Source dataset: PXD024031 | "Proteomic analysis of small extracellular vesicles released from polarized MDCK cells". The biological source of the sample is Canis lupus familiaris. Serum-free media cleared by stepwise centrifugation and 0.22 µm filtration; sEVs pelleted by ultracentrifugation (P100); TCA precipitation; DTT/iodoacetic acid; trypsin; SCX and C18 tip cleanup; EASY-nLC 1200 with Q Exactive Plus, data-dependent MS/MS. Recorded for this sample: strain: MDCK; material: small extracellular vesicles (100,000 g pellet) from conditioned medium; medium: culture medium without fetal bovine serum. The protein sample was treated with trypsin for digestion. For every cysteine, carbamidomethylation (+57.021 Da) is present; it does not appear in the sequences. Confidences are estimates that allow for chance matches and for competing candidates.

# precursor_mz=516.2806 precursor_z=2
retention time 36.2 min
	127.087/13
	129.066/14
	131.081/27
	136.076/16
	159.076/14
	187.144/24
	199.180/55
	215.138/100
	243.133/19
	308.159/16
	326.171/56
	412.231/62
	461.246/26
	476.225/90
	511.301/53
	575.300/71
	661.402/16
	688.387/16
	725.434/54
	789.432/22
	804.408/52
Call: ELTLVGPM[+15.9949]R [0.50]; or EITLVGPM[+15.9949]R [0.50]
Annotation for the first candidate: {"a2": 215.138, "b2": 243.133, "b3-H2O": 326.171, "y4-CH4SO": 412.231, "y4": 476.225, "y5-CH4SO": 511.301, "y5": 575.300, "y6": 688.387, "y7-CH4SO": 725.434, "y7": 789.432}